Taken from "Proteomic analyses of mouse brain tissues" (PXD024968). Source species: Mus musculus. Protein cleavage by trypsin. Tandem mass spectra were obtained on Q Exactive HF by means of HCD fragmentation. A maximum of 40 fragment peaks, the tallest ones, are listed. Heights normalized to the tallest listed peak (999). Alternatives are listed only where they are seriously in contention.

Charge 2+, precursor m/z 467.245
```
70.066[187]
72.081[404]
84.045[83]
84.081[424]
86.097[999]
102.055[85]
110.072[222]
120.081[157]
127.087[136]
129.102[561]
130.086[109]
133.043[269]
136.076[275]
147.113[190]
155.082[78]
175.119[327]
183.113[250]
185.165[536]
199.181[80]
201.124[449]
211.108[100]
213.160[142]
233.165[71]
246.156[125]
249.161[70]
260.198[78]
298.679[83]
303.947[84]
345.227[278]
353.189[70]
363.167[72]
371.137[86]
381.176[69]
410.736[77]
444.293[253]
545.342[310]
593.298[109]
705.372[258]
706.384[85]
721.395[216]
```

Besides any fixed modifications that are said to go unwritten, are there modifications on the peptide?
Yes: carbamidomethylation on C3.

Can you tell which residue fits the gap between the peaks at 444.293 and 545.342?
Observed 101.049, residue mass 101.048, matched to threonine (T).

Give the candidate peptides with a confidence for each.
EVC(cam)TVVAR
Match probability: 99%

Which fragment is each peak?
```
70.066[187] none
72.081[404] imm V
84.045[83] imm E-18
84.081[424] none
86.097[999] none
102.055[85] a1
110.072[222] none
120.081[157] none
127.087[136] none
129.102[561] none
130.086[109] none
133.043[269] imm C(cam)
136.076[275] none
147.113[190] none
155.082[78] none
175.119[327] y1
183.113[250] none
185.165[536] none
199.181[80] none
201.124[449] a2
211.108[100] b2-18
213.160[142] none
233.165[71] none
246.156[125] y2
249.161[70] none
260.198[78] none
298.679[83] none
303.947[84] none
345.227[278] y3
353.189[70] y6^2
363.167[72] none
371.137[86] b3-18
381.176[69] none
410.736[77] none
444.293[253] y4
545.342[310] y5
593.298[109] none
705.372[258] y6
706.384[85] none
721.395[216] none
```

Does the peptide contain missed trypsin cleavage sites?
Missed sites: 0.